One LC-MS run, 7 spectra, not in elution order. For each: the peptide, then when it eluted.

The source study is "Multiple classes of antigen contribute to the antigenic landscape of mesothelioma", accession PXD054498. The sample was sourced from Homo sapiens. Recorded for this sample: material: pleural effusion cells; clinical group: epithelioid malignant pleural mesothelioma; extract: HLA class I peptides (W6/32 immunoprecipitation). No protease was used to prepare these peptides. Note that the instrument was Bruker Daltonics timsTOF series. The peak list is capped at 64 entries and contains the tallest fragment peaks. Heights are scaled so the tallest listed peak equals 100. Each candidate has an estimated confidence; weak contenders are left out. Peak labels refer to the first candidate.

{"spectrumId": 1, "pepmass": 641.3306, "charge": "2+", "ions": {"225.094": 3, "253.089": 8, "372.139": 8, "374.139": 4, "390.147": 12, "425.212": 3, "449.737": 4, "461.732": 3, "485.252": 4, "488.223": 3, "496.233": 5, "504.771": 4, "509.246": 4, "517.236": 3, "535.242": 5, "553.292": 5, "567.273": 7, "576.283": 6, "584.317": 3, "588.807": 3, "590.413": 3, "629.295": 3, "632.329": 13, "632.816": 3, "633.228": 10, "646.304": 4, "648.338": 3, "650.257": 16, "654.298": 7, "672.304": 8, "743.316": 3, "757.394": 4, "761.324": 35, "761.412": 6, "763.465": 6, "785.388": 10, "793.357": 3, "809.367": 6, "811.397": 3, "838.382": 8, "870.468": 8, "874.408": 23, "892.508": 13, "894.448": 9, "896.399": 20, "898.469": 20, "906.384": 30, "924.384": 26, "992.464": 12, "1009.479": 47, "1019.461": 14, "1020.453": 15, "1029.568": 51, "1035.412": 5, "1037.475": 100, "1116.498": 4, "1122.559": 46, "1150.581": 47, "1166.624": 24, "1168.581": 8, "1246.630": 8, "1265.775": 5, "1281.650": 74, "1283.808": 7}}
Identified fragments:
ion	m/z
b_8	1037.475
prec	1281.650
y_8	1029.568
a_8	1009.479
b_6	761.324
b_7-H2O	906.384
b_7	924.384
y_9	1166.624
a_7	896.399
b_8-NH3	1020.453
b_8-H2O	1019.461
prec-H2O 2+	632.329
y_7	892.508
b_3	390.147
b_5	633.228
b_2	253.089
b_3-H2O	372.139
b_9-NH3 2+	567.273
y_6	763.465
int. ENKY	535.242
int. HENK	509.246
b_6-H2O	743.316
prec-NH3 2+	632.816
a_2	225.094
Candidate: DHHENKYLLL [near certain]
RT (min): 27.8

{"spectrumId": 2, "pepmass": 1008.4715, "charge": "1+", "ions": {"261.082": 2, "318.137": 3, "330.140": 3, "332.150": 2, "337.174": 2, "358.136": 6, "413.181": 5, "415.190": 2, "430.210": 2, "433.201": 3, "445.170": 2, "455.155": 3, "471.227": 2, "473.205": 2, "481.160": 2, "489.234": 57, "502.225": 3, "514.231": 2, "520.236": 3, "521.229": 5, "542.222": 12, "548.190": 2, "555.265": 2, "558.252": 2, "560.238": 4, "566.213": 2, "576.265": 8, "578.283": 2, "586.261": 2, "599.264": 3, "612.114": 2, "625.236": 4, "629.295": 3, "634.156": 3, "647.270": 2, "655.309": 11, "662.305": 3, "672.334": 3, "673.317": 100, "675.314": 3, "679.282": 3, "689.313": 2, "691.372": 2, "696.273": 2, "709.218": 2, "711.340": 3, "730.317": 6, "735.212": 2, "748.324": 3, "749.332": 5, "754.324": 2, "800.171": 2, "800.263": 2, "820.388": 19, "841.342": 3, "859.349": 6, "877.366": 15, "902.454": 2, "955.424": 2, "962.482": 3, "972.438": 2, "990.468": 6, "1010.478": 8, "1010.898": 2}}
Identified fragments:
ion	m/z
y_6	673.317
y_4	489.234
y_7	820.388
b_8	877.366
int. PSPME	542.222
y_6-H2O	655.309
y_5	576.265
b_7-H2O	730.317
int. PME	358.136
b_8-H2O	859.349
int. PSPM	413.181
b_4	433.201
b_5	520.236
b_7	748.324
b_5-H2O	502.225
b_4-H2O	415.190
int. SPME	445.170
y_4-H2O	471.227
y_5-H2O	558.252
Candidate: TSFPSPMEI [near certain]
RT (min): 45.0

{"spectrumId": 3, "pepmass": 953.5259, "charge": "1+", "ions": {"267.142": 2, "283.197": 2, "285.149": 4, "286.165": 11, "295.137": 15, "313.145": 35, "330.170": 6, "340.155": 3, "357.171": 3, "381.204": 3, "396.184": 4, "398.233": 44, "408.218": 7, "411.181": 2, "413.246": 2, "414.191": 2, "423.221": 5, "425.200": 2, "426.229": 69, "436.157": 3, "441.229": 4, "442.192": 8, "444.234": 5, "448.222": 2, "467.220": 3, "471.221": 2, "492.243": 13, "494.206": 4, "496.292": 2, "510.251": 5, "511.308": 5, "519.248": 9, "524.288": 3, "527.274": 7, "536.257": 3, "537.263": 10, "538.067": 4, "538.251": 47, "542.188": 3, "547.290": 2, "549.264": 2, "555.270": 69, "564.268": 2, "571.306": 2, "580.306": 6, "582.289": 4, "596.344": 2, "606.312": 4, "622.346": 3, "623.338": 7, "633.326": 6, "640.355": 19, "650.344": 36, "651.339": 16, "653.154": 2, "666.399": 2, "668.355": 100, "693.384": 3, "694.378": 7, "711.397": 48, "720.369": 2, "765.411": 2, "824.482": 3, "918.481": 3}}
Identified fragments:
ion	m/z
b_6	668.355
int. IPTN	426.229
b_5	555.270
y_7	711.397
b_5-NH3	538.251
b_6-H2O	650.344
int. PTN	313.145
a_6	640.355
b_6-NH3	651.339
int. PTN-H2O	295.137
b_5-H2O	537.263
a_5	527.274
y_7-NH3	694.378
int. PTNIPG	580.306
b_4-H2O	423.221
b_4	441.229
y_8	824.482
y_7-H2O	693.384
y_6-H2O	596.344
b_7	765.411
Candidate: EIPTNIPGL [near certain]
RT (min): 44.1

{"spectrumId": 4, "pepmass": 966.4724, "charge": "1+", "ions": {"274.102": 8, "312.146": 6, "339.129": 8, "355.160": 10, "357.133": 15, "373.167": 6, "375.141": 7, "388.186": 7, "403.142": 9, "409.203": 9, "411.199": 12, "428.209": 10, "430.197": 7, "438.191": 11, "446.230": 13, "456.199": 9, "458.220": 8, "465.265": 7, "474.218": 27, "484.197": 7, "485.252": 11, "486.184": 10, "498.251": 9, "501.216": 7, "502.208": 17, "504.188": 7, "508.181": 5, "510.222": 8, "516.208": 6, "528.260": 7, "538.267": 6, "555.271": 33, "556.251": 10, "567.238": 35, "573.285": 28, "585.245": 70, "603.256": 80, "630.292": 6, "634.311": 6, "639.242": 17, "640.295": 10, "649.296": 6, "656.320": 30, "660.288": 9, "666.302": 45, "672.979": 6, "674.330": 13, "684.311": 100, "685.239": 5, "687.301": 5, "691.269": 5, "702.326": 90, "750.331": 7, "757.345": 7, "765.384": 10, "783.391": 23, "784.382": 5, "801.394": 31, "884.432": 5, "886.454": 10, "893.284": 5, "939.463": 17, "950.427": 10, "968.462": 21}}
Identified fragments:
ion	m/z
b_7-H2O	684.311
b_7	702.326
b_6	603.256
b_6-H2O	585.245
b_8	801.394
a_5	474.218
b_5	502.208
a_7	674.330
b_4-H2O	355.160
int. SGE	274.102
b_5-H2O	484.197
int. SGET	375.141
y_4	465.265
b_4	373.167
Candidate: EVSGETVVF [near certain]
RT (min): 33.0

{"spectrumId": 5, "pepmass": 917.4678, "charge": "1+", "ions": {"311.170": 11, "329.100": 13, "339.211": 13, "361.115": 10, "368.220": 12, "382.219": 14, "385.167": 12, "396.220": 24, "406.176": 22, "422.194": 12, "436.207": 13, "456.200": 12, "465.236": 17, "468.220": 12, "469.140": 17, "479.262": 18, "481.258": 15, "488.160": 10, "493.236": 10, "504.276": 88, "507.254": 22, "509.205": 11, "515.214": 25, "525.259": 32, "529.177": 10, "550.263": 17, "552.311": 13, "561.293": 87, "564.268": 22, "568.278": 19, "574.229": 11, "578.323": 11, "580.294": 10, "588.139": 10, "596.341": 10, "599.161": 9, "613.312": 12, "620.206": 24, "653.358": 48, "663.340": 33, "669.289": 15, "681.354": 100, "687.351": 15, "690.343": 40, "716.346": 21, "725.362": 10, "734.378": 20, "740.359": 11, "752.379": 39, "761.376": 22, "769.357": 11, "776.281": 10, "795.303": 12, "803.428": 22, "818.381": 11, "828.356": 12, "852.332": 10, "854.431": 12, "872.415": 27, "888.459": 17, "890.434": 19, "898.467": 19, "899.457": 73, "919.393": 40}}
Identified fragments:
ion	m/z
b_8	681.354
y_5	504.276
y_6	561.293
prec-H2O	899.457
a_8	653.358
y_7	690.343
b_9	752.379
b_8-H2O	663.340
y_8	761.376
b_9-H2O	734.378
b_7	568.278
b_7-H2O	550.263
b_6-H2O	493.236
Candidate: GVAEGPGLAF [near certain]
RT (min): 37.8

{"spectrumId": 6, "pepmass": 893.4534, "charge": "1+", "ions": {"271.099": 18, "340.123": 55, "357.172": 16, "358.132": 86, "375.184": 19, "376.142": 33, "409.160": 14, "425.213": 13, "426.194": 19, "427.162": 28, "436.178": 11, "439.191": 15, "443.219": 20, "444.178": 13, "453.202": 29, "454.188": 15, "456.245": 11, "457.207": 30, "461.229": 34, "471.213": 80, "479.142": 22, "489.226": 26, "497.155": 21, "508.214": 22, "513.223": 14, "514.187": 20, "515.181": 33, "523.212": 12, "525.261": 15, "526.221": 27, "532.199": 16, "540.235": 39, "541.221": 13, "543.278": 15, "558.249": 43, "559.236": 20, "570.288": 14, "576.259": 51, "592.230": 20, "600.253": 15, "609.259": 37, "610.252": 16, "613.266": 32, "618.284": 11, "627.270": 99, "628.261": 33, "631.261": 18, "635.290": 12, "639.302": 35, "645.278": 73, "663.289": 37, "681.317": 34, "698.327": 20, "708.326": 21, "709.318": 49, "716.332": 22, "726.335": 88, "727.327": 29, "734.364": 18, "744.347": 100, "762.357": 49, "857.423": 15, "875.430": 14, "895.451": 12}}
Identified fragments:
ion	m/z
b_8-H2O	744.347
b_4-H2O	358.132
b_5-H2O	471.213
b_7-H2O	645.278
b_6	576.259
b_8	762.357
b_6-H2O	558.249
b_7	663.289
a_5	461.229
b_4	376.142
b_5	489.226
b_6-NH3	559.236
int. SSSI	375.184
a_8	734.364
a_7	635.290
Candidate: NSSSISSVL [near certain]
RT (min): 29.2

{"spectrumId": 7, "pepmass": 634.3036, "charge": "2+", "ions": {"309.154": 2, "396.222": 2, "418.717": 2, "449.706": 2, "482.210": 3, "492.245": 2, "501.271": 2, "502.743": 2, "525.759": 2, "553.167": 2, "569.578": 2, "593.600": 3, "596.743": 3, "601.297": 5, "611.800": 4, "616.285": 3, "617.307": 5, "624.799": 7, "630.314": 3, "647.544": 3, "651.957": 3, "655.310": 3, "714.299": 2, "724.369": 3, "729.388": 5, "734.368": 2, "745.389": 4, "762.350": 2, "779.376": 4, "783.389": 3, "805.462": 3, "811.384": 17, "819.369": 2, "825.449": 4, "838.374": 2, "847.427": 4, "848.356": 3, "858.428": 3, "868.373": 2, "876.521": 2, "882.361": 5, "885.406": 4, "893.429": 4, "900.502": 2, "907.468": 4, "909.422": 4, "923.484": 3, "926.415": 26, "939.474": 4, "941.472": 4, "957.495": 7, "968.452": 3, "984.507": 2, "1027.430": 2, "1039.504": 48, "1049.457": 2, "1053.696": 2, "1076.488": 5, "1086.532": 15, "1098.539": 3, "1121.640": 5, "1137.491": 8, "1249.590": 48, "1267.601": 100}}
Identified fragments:
ion	m/z
prec	1267.601
y_8	1039.504
y_7	926.415
y_6	811.384
b_9	1086.532
b_8	957.495
b_8-H2O	939.474
b_6-H2O	724.369
int. ERSK	501.271
Candidate: EVLDERSKEY [near certain]
RT (min): 10.3